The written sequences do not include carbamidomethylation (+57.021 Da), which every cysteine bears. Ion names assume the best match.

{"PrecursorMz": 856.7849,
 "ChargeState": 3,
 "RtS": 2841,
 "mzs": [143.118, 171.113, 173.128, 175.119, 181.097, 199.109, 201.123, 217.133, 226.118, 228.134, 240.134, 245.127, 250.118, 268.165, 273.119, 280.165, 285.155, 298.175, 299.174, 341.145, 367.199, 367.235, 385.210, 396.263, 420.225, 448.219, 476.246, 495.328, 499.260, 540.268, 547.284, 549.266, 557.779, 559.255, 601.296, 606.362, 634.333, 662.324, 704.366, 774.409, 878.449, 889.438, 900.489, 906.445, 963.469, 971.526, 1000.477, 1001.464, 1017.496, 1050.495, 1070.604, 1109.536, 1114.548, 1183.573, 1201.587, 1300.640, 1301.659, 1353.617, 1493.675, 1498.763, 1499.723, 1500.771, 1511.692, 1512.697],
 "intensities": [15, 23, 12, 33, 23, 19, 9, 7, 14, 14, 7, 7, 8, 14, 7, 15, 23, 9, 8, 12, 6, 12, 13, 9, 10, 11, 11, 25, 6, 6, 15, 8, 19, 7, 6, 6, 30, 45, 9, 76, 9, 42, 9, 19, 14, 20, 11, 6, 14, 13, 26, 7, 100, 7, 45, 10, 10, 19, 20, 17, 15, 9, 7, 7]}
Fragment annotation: 1114.548: y11+; 774.409: y8+; 1201.587: y12+; 889.438: y9+; 175.119: y1+; 1070.604: b10+; 181.097: internal PT-H2O; 285.155: b3+; 171.113: b2+; 971.526: b9+; 557.779: y11++; 199.109: internal PT; 1498.763: y15+; 143.118: a2+; 547.284: y5+; 280.165: internal VPT-H2O; 228.134: internal IN; 226.118: internal PQ; 1017.496: y10+; 268.165: internal PVA; 385.210: internal PTVS; 367.235: internal PVAV; 341.145: internal PQD; 173.128: internal TV-CO; 1000.477: y10-NH3+; 448.219: b4+; 476.246: y4+; 1300.640: y13+; 420.225: a4+; 298.175: internal VPT; 704.366: b6+; 201.123: internal TV; 900.489: b8+; 396.263: internal KPVA; 299.174: internal GGLA; 549.266: y11-NH3++; 559.255: b5-NH3+; 273.119: y2-NH3+; 1183.573: y12-H2O+; 601.296: y12++
Proposed peptide: GINYQKPVAVPTVSPQDGGLASVDR
Match confidence: 0.99
Modifications: none
Molecular formula: C112H182N32O37
Intensity explained: 71%
Protein: Tubulin alpha chain (MMYC01_205022, A0A175W120)
Location: 355-379
Precursor neutral mass: 2567.333 Da
Cleavage: one end was not made by the enzyme

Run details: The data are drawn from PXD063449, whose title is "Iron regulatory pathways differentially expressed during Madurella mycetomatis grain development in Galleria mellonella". Organism(s): Madurella mycetomatis. Sample details: strain: MM55; material: mycelia; treatment: iron limitation; time: 7 days; medium: iron-deplete yeast nitrogen base with glucose and glutamine, pH 6.5; extract: SDS lysate, FASP tryptic digest. The peptides result from digestion with trypsin. The peptide ions were fragmented by HCD; the mass spectrometer was Q Exactive.